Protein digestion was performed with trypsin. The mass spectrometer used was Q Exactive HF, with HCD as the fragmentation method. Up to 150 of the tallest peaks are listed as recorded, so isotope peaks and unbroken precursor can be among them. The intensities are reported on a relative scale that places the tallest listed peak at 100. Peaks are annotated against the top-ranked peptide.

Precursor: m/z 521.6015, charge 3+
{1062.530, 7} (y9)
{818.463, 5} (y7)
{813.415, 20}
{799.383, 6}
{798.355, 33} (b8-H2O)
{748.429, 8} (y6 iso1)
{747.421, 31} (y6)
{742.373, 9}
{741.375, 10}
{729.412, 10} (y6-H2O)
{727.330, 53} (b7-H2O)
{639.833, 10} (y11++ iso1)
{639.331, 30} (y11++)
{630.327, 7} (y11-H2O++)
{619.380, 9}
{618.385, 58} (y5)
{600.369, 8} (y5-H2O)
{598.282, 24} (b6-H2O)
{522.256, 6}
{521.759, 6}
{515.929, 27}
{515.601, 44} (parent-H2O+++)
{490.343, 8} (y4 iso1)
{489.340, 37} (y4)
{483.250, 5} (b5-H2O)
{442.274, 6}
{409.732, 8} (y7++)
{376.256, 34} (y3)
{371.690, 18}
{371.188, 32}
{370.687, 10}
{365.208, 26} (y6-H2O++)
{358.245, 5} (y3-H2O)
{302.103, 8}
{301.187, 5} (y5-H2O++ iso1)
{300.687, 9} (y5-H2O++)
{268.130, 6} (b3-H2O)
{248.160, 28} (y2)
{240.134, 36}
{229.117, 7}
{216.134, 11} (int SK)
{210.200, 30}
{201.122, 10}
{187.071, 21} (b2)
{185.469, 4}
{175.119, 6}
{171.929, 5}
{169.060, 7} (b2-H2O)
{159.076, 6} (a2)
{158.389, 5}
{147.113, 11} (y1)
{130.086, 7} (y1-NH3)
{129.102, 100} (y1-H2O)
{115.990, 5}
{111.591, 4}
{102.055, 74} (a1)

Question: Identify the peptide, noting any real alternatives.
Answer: EGVSKDEAEEIKTK
Probability: 99%
Alternative assignments: none in contention